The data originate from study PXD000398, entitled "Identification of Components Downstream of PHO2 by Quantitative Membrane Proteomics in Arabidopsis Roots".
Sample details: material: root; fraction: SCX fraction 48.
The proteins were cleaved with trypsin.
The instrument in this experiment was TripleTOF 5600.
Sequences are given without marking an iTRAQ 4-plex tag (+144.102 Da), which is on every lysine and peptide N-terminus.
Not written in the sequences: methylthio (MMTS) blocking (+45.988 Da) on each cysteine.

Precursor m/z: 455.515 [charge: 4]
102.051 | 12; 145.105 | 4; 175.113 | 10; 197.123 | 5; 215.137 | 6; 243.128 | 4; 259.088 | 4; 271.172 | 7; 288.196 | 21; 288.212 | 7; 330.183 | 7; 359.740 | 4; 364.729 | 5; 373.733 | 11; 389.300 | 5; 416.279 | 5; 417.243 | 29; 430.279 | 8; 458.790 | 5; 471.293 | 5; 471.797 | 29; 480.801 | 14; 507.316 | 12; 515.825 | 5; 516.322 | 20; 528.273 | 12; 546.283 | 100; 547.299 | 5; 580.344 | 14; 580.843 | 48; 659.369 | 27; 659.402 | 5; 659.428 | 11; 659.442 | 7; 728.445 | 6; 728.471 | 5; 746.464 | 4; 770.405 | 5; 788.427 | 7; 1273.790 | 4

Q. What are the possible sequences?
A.
1. KIESLTAEIEELR (confidence 99%)

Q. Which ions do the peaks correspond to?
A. 417.24 y3, 546.28 y4, 659.37 y5, 788.43 y6, 659.43 b3, 746.46 b4, 373.73 b4^2, 430.28 b5^2, 480.80 b6^2, 516.32 b7^2, 580.84 b8^2, 271.17 y2-17, 528.27 y4-18, 770.41 y6-18, 728.45 b4-18, 364.73 b4-18^2, 471.80 b6-18^2, 507.32 b7-18^2, 215.14 int(LT)

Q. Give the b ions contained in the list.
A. b3, b4, b5, b6, b7 and b8.